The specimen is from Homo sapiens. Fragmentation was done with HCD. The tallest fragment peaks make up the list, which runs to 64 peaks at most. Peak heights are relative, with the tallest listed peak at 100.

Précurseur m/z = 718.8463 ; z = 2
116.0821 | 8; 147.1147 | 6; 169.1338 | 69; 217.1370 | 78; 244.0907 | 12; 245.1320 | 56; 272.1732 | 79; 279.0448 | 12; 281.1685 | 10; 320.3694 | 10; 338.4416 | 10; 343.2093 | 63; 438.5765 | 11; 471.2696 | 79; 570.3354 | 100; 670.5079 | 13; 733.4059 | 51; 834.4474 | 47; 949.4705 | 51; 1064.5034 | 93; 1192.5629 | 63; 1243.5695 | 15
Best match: IMQDDTYVQAPR
How sure: near certain, 99%
Lower-ranked matches: none found
Mods: none
Formula: C61H97N17O21S
Theoretical neutral mass: 1435.6766 Da
Precursor error: +1.0 ppm
From protein: Chondroitin sulfate glucuronyltransferase (CHPF2, Q9P2E5)
Residues: 180-191
Neutral mass: 1435.678 Da
Order taken from the database: I1-M2, P11-R12
Peak annotations: 570.3354 y5, 1064.5034 y9, 471.2696 y4, 272.1732 y2, 217.1370 a2, 343.2093 y3, 1192.5629 y10, 245.1320 b2, 949.4705 y8, 733.4059 y6, 834.4474 y7